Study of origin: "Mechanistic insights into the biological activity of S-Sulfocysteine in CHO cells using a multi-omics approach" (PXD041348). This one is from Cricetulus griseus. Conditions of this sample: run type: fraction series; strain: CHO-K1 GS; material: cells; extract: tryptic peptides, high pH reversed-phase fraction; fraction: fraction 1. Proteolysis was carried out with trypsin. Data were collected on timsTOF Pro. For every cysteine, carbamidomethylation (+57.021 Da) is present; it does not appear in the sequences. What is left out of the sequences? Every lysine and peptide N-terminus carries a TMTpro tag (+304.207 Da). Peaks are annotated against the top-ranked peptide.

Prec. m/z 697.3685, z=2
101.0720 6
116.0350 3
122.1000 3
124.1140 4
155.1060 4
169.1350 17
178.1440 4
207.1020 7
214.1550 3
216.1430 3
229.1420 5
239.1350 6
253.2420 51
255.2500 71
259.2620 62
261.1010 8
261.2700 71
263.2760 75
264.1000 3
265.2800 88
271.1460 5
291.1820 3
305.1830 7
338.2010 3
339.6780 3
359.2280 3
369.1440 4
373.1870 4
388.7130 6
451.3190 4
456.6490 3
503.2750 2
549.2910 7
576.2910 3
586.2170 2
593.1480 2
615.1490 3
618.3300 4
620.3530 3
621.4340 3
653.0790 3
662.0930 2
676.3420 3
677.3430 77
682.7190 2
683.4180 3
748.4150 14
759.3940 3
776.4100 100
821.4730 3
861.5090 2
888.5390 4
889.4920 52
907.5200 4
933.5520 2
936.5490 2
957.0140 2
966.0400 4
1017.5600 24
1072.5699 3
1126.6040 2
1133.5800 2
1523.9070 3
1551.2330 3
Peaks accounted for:
ion	m/z
imm(Q)	101.07
y1-NH3	116.04
y2	264.10
b2	549.29
y5	618.33
b3	677.34
a4	748.42
b4-NH3	759.39
b4	776.41
b5	889.49
b6	1017.56
Call: EDQVIQLMN
Estimated confidence: 0.95
Modifications: only the fixed ones | Precursor mass error: -1.4 ppm | Intensity explained: 33% | Backbone bonds with an ion: 6 of 8 | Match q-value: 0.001 | Observed mass: 1392.722 Da | Termini: one end was not made by the enzyme | Order not fixed by the main ion series: E1-D2, M8-N9